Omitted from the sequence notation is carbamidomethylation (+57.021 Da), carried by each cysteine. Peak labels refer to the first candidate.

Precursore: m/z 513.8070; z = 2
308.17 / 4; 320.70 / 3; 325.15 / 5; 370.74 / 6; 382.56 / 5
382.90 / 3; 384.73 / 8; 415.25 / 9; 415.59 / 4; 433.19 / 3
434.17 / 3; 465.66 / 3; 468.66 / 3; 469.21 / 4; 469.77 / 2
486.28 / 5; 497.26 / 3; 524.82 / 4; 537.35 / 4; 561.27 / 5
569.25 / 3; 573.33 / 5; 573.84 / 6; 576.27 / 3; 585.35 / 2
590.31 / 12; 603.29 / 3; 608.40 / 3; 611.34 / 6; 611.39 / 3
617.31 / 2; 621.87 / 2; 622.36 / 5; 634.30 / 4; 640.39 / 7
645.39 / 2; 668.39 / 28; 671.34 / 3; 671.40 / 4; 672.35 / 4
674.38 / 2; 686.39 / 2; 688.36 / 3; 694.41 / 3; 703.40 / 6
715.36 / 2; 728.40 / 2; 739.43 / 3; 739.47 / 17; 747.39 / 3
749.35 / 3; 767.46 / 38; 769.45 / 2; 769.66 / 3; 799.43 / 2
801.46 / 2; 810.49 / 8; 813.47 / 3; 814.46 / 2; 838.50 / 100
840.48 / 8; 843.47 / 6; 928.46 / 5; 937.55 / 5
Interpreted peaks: y8 814.46 | b5 537.35 | b6 668.39 | b7 767.46 | b8 838.50 | b9 937.55 | a7 739.47
Peptide call: LVRPAMVAVA
Estimated probability: 99%
Molecular formula: C46H83N13O11S; Mass error: -6.0 ppm; Bonds covered: 6 of 9; Species: Caulobacter vibrioides; Precursor neutral mass: 1025.599 Da; Peptide ends: one end was not made by the enzyme; Residues whose order the peaks leave open: L1-V2, R3-A5

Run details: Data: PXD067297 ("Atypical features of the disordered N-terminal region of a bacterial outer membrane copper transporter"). The sample was sourced from Caulobacter vibrioides NA1000. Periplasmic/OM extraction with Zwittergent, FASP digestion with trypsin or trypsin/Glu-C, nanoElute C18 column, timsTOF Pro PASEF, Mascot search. Recorded for this sample: strain: NA1000; medium: PYE. The protease here was trypsin. Spectra were acquired on timsTOF Pro.